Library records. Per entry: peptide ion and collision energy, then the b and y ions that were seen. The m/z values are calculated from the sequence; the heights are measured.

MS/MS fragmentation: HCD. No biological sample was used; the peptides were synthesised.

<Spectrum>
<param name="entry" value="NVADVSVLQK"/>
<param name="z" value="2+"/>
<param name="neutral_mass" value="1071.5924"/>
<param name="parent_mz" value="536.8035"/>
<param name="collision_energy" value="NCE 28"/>
<mass_to_charge>147.113 214.119 275.171 285.156 388.255 400.183 487.324 499.251 574.356 673.424 788.451 859.488 958.557</mass_to_charge>
<i>4 50 7 10 11 5 4 1 15 12 26 100 1</i>
<assignment>"y1" "b2" "y2" "b3" "y3" "b4" "y4" "b5" "y5" "y6" "y7" "y8" "y9"</assignment>
</Spectrum>

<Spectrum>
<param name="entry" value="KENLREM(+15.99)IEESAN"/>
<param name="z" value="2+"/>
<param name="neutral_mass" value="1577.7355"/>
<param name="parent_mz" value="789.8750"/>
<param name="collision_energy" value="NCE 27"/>
<mass_to_charge>133.061 204.098 258.145 291.130 420.173 549.215 580.292 641.373 644.814 688.330 723.848 770.416 917.451 1030.535 1094.478 1159.578 1288.620 1321.605</mass_to_charge>
<i>24 13 4 6 8 7 27 6 52 75 100 5 10 14 5 11 13 6</i>
<assignment>"y1" "y2" "b2" "y3" "y4" "y5" "b9^2" "b5" "b10^2" "b11^2" "b12^2" "b6" "b7" "b8" "y9" "b9" "b10" "y11"</assignment>
</Spectrum>

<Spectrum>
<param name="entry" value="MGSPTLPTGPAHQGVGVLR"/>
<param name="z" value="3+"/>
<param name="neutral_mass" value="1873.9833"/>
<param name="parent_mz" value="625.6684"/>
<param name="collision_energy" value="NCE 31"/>
<mass_to_charge>175.119 189.069 276.101 433.254 444.293 517.299 545.809 596.333 600.383 644.860 701.402 728.441 751.926 800.452 865.500 872.479 1033.590 1090.612 1288.712</mass_to_charge>
<i>8 10 8 3 5 7 20 13 11 100 20 8 7 20 5 3 3 5 11</i>
<assignment>"y1" "b2" "b3" "y8^2" "y4" "y10^2" "y11^2" "y12^2" "y6" "y13^2" "y14^2" "y7" "y15^2" "y16^2" "y8" "y18^2" "y10" "y11" "y13"</assignment>
</Spectrum>

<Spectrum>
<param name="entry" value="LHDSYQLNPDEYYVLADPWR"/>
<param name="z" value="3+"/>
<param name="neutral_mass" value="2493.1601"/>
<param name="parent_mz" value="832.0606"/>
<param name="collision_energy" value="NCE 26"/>
<mass_to_charge>175.119 251.150 361.198 366.177 372.669 379.203 453.209 458.251 486.233 510.269 534.759 573.278 592.273 616.273 644.315 656.794 738.326 744.331 757.399 762.362 819.383 819.857 856.468 869.391 925.933 961.452 971.458 1019.531 1068.511 1182.594 1311.637 1312.580 1426.664 1475.644 1523.717 1638.707 1737.776</mass_to_charge>
<i>5 4 2 2 4 1 2 98 4 1 1 46 4 5 76 19 26 22 100 16 2 24 69 15 2 2 58 40 1 15 8 23 3 19 10 8 2</i>
<assignment>"y1" "b2" "y2" "b3" "b6^2" "y6^2" "b4" "y3" "b8^2" "y8^2" "b9^2" "y4" "b10^2" "b5" "y5" "b11^2" "b12^2" "b6" "y6" "y12^2" "y13^2" "b13^2" "y7" "b14^2" "b15^2" "b16^2" "b8" "y8" "b9" "y9" "y10" "b11" "y11" "b12" "y12" "b13" "b14"</assignment>
</Spectrum>

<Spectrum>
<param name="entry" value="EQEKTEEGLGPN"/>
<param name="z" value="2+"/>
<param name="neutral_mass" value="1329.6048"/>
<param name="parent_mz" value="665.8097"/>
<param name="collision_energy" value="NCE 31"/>
<mass_to_charge>133.061 230.114 258.108 287.135 387.151 400.219 457.241 586.283 616.294 745.336 816.373 874.379 931.400 944.468 1044.484 1073.511 1101.506</mass_to_charge>
<i>4 100 6 90 2 4 8 4 3 2 3 4 4 5 9 8 10</i>
<assignment>"y1" "y2" "b2" "y3" "b3" "y4" "y5" "y6" "b5" "b6" "y8" "b7" "b8" "y9" "b9" "y10" "b10"</assignment>
</Spectrum>

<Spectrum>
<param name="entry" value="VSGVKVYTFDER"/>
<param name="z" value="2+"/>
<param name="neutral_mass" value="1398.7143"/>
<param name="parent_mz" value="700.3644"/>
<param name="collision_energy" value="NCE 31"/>
<mass_to_charge>175.119 187.108 244.129 304.162 343.198 471.293 529.269 566.257 570.361 578.803 607.314 650.830 667.305 830.368 929.436 1057.531 1096.567 1156.600 1213.621</mass_to_charge>
<i>16 6 22 100 18 12 24 6 24 4 11 38 20 88 87 54 13 1 9</i>
<assignment>"y1" "b2" "b3" "y2" "b4" "b5" "y8^2" "y4" "b6" "y9^2" "y10^2" "y11^2" "y5" "y6" "y7" "y8" "b10" "y9" "y10"</assignment>
</Spectrum>

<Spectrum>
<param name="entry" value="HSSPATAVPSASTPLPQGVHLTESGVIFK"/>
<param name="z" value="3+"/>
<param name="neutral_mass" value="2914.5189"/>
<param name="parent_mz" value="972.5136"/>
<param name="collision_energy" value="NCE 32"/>
<mass_to_charge>147.113 225.098 294.181 312.130 376.190 407.265 480.220 565.814 581.268 650.387 652.305 751.373 756.414 861.483 880.477 993.562 1006.495 1034.557 1083.084 1093.527 1130.620 1194.575 1218.660 1286.710 1311.680 1404.712 1414.769 1511.822 1721.958</mass_to_charge>
<i>16 35 34 16 10 12 7 9 4 6 26 100 47 12 22 14 10 4 28 8 26 12 18 9 5 12 5 42 21</i>
<assignment>"y1" "b2" "y2" "b3" "b8^2" "y3" "b5" "y10^2" "b6" "y6" "b7" "b8" "y14^2" "y16^2" "y8" "y9" "b11" "y20^2" "y21^2" "b12" "y10" "b13" "y24^2" "y12" "b27^2" "b15" "y13" "y14" "y16"</assignment>
</Spectrum>

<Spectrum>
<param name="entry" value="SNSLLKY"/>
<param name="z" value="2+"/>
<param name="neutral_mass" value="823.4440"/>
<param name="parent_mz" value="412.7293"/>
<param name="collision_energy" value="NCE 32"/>
<mass_to_charge>182.081 202.082 289.114 310.176 402.198 423.260 536.344 623.376 737.419</mass_to_charge>
<i>71 66 18 100 3 47 13 35 5</i>
<assignment>"y1" "b2" "b3" "y2" "b4" "y3" "y4" "y5" "y6"</assignment>
</Spectrum>

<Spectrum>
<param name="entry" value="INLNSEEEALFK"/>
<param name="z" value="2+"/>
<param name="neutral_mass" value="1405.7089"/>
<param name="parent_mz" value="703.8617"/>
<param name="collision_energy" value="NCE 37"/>
<mass_to_charge>147.113 228.134 294.181 341.218 407.265 478.302 607.345 736.388 865.430 952.462 1066.505 1179.589 1293.632</mass_to_charge>
<i>16 100 32 6 17 21 11 12 7 16 16 7 2</i>
<assignment>"y1" "b2" "y2" "b3" "y3" "y4" "y5" "y6" "y7" "y8" "y9" "y10" "y11"</assignment>
</Spectrum>

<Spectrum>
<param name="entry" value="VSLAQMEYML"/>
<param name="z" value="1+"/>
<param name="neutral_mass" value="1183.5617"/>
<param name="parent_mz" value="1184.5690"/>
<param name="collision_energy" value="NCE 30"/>
<mass_to_charge>187.108 263.142 300.192 371.229 499.287 630.328 759.371 922.434</mass_to_charge>
<i>21 37 52 100 85 94 73 31</i>
<assignment>"b2" "y2" "b3" "b4" "b5" "b6" "b7" "b8"</assignment>
</Spectrum>

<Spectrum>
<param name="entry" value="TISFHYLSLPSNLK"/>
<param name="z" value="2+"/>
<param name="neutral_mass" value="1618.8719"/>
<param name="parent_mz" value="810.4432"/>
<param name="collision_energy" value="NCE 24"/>
<mass_to_charge>147.113 215.139 260.197 449.239 558.325 586.298 586.327 659.861 671.409 703.377 749.362 758.441 862.446 871.525 1034.588 1062.562 1171.647 1405.747 1473.774</mass_to_charge>
<i>34 36 18 16 100 16 18 20 16 95 27 50 32 41 61 50 30 16 25</i>
<assignment>"y1" "b2" "y2" "b4" "y5" "b5" "y10^2" "y11^2" "y6" "y12^2" "b6" "y7" "b7" "y8" "y9" "b9" "y10" "y12" "b13"</assignment>
</Spectrum>

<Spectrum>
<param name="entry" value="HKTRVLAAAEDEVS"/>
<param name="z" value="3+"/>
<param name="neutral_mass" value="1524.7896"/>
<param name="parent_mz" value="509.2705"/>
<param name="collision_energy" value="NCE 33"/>
<mass_to_charge>106.050 205.118 266.161 368.235 403.753 439.272 474.791 539.312 596.825 661.347 710.881 735.462 806.500 877.537 948.574 1077.616 1192.643 1321.686</mass_to_charge>
<i>18 12 6 2 5 15 28 26 100 94 5 3 3 4 4 3 5 2</i>
<assignment>"y1" "y2" "b2" "b6^2" "b7^2" "b8^2" "b9^2" "b10^2" "b11^2" "b12^2" "b13^2" "b6" "b7" "b8" "b9" "b10" "b11" "b12"</assignment>
</Spectrum>

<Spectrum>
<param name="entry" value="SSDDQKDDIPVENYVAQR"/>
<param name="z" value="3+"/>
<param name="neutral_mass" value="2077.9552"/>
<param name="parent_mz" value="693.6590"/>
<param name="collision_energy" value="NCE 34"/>
<mass_to_charge>175.071 175.119 290.098 303.178 374.215 405.125 440.220 446.170 473.283 502.712 533.184 538.280 551.238 636.346 661.279 750.389 776.306 879.432 891.333 978.500 1004.417 1075.553 1200.538</mass_to_charge>
<i>10 33 3 8 52 6 12 5 61 2 11 20 3 38 5 69 9 100 63 41 55 51 4</i>
<assignment>"b2" "y1" "b3" "y2" "y3" "b4" "y7^2" "b8^2" "y4" "b9^2" "b5" "y9^2" "b10^2" "y5" "b6" "y6" "b7" "y7" "b8" "y8" "b9" "y9" "b11"</assignment>
</Spectrum>